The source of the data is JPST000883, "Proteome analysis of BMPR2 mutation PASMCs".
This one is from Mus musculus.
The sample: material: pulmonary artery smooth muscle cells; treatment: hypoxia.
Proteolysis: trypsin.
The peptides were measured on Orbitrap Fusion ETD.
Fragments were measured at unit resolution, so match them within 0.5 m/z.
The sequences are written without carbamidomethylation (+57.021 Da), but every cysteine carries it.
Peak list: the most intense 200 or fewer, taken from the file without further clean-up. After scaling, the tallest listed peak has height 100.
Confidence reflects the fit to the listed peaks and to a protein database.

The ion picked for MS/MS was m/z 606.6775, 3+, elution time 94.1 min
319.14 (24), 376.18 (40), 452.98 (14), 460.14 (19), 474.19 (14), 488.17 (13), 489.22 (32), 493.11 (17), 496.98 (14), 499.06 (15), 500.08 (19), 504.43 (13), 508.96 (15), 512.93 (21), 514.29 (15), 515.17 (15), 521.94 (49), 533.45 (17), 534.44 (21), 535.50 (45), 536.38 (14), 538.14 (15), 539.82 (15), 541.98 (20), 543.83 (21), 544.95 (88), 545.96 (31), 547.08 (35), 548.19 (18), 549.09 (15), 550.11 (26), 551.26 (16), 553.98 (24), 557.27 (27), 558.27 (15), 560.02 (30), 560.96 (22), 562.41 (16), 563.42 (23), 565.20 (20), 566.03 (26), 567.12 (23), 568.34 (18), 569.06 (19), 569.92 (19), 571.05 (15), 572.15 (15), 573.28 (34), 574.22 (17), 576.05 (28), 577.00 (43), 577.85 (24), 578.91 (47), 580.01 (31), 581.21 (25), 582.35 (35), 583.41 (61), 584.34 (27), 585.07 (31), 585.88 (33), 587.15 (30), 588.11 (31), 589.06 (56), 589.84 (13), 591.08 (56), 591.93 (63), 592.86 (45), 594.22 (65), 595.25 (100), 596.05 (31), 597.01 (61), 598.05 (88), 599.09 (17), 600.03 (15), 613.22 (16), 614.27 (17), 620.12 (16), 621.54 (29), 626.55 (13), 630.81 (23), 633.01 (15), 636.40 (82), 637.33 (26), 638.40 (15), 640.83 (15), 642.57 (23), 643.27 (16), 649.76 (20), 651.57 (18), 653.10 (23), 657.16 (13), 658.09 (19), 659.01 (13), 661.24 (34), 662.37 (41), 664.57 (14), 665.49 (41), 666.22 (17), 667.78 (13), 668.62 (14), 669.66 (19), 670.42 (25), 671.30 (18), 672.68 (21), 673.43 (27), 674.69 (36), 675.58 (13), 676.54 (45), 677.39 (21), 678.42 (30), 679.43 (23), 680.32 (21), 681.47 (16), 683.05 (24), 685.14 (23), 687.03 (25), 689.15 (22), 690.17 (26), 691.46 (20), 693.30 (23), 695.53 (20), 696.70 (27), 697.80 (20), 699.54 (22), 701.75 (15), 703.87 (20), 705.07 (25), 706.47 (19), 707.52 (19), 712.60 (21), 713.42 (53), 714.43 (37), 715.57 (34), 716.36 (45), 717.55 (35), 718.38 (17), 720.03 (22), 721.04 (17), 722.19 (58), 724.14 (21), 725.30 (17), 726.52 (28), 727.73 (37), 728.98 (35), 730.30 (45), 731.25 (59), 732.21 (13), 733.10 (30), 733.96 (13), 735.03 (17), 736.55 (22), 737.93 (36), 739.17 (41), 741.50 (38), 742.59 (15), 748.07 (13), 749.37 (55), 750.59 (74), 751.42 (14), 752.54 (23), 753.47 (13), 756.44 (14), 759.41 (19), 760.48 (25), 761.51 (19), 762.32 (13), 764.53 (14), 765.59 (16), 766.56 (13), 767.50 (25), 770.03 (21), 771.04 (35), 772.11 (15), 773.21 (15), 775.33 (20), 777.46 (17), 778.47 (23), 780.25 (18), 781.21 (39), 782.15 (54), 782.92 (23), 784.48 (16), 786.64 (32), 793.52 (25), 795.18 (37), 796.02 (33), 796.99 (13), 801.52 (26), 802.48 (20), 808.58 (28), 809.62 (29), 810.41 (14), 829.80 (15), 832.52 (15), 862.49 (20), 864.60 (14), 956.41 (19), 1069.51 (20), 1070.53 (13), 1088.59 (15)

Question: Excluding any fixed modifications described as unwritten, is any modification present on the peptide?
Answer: No.

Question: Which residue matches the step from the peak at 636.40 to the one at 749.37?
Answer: Observed 112.97, residue mass 113.08, matched to leucine or isoleucine (L/I).

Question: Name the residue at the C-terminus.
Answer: K = lysine.

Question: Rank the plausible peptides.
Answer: {"NNLQLFPELLFLGTAK": "99%"}

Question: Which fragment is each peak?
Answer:
mz,ion
319.14,y3
376.18,y4
489.22,y5
636.40,y6
749.37,y7
862.49,y8
1088.59,y10
544.95,y10 2+
739.17,y13 2+
583.41,b5
730.30,b6
956.41,b8
1069.51,b9
535.50,b9 2+
591.93,b10 2+
665.49,b11 2+
722.19,b12 2+
750.59,b13 2+
584.34,b5 isotope
637.33,y6 isotope
1070.53,b9 isotope